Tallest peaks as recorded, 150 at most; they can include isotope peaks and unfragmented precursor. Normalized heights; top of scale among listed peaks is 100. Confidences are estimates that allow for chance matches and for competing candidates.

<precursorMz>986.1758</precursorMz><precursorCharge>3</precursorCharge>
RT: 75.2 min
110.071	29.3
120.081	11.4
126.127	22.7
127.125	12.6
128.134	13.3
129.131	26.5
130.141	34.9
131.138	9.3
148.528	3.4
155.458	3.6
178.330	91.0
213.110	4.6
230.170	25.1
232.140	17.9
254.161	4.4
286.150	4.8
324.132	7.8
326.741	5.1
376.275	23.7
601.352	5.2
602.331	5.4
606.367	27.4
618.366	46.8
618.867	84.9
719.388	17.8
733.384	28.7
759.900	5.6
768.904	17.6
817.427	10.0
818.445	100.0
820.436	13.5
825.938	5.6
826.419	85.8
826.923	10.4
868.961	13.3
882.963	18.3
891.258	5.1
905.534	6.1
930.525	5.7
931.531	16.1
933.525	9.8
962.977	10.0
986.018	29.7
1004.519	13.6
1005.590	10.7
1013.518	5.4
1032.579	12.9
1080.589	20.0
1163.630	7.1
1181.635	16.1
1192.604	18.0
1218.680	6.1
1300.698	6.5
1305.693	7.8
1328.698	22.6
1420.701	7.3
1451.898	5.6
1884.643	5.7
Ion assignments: 376.275 (y1 +K[TMT6plex]); 606.367 (y3 +TE); 818.445 (y5 +PD); 931.531 (y6 +L); 1032.579 (y7 +T); 1192.604 (y8 +C[Carbamidomethyl]); 1305.693 (y9 +I); 1420.701 (y10 +D); 820.436 (b5); 933.525 (b6 +L); 1080.589 (b7 +F); 1181.635 (b8 +T); 1328.698 (b9 +F); 733.384 (b10++ +H); 768.904 (b11++ +A); 826.419 (b12++ +D); 882.963 (b13++ +I); 962.977 (b14++ +C[Carbamidomethyl]); 1163.630 (b8-H2O); 759.900 (b11-H2O++); 905.534 (a6); 324.132 (int HAD); 602.331 (int DEK[TMT6plex]); 110.071 (H immonium); 120.081 (F immonium); 230.170 (intact tag); 126.127 (reporter ion); 127.125 (reporter ion); 128.134 (reporter ion); 129.131 (reporter ion); 130.141 (reporter ion); 131.138 (reporter ion); 826.923 (b12++ isotope)
Matches:
1. AFDEK[TMT6plex]LFTFHADIC[Carbamidomethyl]TLPDTEK[TMT6plex] (99%)
Modifications: a TMT 6/10/11-plex tag on K5, carbamidomethylation on C14 and a TMT 6/10/11-plex tag on K21
Molecular formula: C129[13C]8H208N28[15N]2O40S
Calculated mass: 2955.5094 Da
Mass error: -1.3 ppm
Share of listed intensity explained: 62%
Backbone bonds with an ion: 14 of 20
Measured neutral mass: 2955.506 Da
Residues the ladder does not order: A1-K5, P17-D18, T19-E20

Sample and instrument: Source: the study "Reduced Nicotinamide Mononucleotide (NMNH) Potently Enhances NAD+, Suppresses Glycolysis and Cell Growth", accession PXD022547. Sample organism: Homo sapiens. Sample conditions: material: cultured cells. The protease used was trypsin. Setup: Orbitrap Fusion Lumos, HCD.